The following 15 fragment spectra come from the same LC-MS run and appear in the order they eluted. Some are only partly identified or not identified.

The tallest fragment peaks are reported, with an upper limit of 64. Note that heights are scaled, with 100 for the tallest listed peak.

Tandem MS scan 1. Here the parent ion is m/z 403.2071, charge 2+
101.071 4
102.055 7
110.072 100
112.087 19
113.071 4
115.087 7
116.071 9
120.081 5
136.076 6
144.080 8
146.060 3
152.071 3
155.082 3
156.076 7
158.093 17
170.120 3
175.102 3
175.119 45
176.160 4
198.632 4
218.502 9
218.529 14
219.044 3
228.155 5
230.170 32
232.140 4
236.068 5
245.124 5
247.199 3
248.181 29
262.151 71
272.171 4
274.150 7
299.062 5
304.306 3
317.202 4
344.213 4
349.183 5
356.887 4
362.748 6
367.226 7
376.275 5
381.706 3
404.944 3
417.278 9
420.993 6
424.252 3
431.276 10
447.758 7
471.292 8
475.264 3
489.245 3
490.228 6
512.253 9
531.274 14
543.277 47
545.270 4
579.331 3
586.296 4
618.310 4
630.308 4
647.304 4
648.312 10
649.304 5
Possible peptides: no confident match

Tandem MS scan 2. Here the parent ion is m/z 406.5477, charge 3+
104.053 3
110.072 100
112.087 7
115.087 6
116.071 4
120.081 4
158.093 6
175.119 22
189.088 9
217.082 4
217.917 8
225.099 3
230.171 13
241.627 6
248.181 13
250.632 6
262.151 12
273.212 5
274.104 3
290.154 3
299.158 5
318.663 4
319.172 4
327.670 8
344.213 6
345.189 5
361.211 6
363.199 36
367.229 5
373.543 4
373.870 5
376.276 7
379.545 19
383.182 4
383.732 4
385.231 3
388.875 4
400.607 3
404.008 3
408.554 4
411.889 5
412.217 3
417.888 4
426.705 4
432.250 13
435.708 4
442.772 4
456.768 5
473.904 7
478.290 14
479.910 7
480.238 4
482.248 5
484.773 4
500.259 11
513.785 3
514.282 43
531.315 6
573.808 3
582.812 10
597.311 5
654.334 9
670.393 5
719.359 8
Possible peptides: none found

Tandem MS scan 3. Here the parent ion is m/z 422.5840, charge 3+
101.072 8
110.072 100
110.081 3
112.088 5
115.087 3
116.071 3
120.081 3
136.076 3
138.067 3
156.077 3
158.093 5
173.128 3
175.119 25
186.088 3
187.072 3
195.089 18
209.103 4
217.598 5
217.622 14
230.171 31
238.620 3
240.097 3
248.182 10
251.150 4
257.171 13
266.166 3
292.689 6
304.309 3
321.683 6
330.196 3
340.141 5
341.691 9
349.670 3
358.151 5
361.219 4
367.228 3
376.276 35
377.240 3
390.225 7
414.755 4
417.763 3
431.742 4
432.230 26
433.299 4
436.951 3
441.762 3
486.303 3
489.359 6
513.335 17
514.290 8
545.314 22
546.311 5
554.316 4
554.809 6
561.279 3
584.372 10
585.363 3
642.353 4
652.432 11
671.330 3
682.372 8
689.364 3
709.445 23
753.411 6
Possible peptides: unidentified

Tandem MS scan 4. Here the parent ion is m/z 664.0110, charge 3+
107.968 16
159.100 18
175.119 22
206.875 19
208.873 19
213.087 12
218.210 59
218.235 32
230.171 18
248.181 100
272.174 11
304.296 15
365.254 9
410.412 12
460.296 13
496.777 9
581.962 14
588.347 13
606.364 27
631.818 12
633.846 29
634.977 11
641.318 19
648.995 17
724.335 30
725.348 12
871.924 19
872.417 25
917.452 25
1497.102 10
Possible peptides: no confident match

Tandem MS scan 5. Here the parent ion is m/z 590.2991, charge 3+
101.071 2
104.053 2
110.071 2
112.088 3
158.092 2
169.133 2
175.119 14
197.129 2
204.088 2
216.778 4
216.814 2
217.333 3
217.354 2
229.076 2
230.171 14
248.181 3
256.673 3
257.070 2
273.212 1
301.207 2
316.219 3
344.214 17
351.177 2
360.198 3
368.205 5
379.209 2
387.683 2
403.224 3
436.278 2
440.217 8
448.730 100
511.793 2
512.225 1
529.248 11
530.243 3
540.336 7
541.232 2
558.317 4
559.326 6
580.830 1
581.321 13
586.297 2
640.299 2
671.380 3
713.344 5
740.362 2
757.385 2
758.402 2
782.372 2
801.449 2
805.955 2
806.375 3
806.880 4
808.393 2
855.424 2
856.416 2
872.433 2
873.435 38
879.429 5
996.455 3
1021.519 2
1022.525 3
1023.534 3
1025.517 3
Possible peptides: unidentified

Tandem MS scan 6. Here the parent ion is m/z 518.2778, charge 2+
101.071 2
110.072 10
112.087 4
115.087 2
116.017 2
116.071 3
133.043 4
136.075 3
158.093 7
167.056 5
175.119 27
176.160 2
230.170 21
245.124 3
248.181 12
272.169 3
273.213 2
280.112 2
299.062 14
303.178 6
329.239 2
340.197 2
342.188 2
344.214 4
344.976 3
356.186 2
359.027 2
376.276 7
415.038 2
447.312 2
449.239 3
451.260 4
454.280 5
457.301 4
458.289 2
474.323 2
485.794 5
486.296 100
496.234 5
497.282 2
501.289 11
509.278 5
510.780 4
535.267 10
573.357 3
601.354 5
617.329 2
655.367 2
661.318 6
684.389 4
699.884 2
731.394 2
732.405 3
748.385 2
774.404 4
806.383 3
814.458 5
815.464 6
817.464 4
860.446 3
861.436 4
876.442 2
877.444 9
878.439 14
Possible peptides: no peptide assigned

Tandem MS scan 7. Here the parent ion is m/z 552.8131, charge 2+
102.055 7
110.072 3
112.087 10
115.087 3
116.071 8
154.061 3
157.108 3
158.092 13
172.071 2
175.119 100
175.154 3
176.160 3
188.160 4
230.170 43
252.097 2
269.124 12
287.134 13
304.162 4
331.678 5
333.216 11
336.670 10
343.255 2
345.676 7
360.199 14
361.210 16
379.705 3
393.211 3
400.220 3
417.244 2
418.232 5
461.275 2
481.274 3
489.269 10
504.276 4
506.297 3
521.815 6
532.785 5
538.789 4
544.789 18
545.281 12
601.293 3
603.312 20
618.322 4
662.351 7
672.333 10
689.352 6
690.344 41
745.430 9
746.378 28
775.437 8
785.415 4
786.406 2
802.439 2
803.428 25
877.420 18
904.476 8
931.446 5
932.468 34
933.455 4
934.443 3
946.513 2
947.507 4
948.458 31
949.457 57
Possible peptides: {"(tmt)-LSTVDGQR": 0.35}
Labelled peaks: 112.087 = R-NH3 immonium; 157.108 = y1-H2O; 158.092 = y1-NH3; 175.119 = y1; 230.170 = intact tag; 343.255 = b1; 360.199 = y3; 745.430 = b5
Likely interfering peptide: (tmt)-MGANSLER, 2+, precursor 553.79. Ions: 304.162 = y2; 417.244 = y3; 418.232 = b2; 489.269 = b3; 504.276 = y4; 603.312 = b4; 618.322 = y5; 690.344 = b5; 746.378 = y7; 803.428 = b6; 932.468 = b7

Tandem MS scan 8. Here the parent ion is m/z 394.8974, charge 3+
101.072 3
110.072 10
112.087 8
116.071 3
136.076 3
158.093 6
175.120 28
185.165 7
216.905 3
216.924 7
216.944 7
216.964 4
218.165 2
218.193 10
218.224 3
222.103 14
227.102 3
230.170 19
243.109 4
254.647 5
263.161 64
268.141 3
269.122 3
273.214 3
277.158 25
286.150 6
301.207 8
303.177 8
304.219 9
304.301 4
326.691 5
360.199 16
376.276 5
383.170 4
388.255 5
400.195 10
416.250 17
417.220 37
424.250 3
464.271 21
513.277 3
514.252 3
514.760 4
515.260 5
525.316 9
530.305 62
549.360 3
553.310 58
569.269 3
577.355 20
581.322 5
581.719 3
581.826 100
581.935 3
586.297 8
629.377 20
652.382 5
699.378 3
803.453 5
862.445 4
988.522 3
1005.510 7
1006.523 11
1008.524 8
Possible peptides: none found

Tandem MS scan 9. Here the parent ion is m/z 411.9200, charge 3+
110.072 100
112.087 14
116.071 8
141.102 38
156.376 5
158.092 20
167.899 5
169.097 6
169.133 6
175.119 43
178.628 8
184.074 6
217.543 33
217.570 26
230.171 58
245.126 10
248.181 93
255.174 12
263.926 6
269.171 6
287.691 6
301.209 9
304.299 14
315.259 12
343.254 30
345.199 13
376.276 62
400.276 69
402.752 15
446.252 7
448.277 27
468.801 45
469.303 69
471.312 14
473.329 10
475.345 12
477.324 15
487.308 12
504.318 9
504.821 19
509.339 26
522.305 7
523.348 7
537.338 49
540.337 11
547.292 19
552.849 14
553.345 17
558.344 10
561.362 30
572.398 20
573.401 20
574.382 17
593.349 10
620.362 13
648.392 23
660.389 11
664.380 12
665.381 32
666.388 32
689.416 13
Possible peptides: {"(tmt)-LTESTPK(tmt)": 0.30, "(tmt)-LGVC(cam)PTK(tmt) with an M+1 precursor": 0.10}
The fragments do not clearly separate these candidates.
Labelled peaks for the first candidate: 230.171 = intact tag; 287.691 = y3++; 315.259 = a1; 343.254 = b1; 376.276 = y1; 446.252 = y6++; 473.329 = y2; 574.382 = y3

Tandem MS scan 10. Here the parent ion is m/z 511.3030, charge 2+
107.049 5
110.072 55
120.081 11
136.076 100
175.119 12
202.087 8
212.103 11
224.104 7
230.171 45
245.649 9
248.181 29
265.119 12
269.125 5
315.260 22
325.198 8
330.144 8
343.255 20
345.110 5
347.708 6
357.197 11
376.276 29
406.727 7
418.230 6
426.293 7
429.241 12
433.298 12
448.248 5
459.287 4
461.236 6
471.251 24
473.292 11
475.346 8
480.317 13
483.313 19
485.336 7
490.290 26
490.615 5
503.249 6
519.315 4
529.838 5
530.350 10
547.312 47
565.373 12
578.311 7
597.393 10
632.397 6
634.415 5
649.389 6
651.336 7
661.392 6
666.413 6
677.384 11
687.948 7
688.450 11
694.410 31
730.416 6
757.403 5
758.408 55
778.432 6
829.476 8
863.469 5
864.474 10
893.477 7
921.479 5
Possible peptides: not identified

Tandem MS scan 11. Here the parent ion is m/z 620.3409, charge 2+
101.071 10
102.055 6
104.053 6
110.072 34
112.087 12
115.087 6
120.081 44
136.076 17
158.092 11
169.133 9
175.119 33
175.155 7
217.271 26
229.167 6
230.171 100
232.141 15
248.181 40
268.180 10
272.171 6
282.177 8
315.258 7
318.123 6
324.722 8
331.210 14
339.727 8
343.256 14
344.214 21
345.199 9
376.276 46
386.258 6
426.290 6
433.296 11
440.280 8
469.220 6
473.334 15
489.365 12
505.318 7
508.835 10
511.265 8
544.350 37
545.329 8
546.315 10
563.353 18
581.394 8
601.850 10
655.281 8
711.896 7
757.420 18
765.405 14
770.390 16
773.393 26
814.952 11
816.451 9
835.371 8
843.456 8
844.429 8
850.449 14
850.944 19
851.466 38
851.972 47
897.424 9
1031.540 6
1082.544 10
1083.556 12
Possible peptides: unassigned

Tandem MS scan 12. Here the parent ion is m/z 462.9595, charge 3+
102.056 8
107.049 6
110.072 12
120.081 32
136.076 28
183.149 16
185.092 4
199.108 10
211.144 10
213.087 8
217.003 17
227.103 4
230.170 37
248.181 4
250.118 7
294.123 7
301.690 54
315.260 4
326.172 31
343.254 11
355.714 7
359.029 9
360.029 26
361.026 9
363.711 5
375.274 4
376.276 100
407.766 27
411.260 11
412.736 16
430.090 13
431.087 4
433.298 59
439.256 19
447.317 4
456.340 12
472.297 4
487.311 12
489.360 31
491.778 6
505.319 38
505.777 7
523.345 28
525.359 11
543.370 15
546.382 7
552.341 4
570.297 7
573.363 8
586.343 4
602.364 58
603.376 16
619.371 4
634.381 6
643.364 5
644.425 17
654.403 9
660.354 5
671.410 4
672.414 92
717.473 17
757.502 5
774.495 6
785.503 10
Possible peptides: {"(tmt)-LLSEIPEK(tmt)": 0.95}
Modifications: a TMT 6/10/11-plex tag on the N-terminus and a TMT 6/10/11-plex tag on K8
Monoisotopic mass: 1385.8536 Da
Precursor mass error: +2.2 ppm
Backbone bonds with an ion: 7 of 7
Labelled peaks: 102.056 = E immonium; 230.170 = intact tag; 301.690 = y3++; 315.260 = a1; 343.254 = b1; 376.276 = y1; 456.340 = b2; 487.311 = y2-H2O; 505.319 = y2; 525.359 = b3-H2O; 543.370 = b3; 654.403 = b4-H2O; 672.414 = b4; 757.502 = a5; 785.503 = b5

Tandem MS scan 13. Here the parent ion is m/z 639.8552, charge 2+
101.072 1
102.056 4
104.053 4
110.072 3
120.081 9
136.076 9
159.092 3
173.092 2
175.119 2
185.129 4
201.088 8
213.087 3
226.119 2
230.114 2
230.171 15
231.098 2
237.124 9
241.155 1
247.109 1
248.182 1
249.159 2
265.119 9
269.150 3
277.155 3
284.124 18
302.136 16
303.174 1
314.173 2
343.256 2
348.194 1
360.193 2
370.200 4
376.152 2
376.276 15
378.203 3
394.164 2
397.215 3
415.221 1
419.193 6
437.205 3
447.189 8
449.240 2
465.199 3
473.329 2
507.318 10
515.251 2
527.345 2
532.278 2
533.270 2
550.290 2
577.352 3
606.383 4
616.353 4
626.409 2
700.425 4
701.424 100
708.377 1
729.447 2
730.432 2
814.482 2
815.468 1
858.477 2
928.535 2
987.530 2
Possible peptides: unassigned

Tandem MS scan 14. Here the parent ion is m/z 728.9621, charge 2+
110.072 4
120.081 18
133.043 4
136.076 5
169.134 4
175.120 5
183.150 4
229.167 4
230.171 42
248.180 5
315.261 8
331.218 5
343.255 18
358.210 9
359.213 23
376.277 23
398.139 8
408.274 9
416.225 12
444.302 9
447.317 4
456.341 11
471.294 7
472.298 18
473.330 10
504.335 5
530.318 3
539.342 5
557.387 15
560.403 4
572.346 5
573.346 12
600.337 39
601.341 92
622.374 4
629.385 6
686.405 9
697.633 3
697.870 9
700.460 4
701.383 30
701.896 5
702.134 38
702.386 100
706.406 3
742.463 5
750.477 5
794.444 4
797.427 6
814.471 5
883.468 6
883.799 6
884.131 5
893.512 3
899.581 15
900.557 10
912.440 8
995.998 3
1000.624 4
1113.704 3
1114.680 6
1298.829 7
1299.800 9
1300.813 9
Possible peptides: unassigned

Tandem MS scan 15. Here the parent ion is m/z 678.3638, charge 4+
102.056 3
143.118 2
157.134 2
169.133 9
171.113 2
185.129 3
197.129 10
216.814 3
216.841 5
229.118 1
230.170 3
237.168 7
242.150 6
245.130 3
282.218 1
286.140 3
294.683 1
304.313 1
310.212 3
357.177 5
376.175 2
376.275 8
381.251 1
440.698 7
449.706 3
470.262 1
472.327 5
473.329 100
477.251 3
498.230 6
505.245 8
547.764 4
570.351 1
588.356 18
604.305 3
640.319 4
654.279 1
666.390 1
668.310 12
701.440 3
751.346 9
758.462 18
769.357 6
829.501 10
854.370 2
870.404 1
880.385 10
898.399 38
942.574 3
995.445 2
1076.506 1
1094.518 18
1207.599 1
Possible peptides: no peptide assigned

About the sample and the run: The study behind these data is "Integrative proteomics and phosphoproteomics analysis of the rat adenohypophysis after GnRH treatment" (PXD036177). Organism of origin: Rattus norvegicus. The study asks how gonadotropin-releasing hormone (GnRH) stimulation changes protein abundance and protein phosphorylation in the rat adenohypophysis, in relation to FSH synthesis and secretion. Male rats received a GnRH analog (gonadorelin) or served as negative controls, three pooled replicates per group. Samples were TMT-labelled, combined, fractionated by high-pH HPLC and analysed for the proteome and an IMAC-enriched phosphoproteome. Conditions of this sample: material: adenohypophysis; multiplexed conditions: negative control and GnRH (gonadorelin) treated. For digestion, trypsin was used. Fragmentation was carried out by HCD, with Q Exactive HF as the instrument.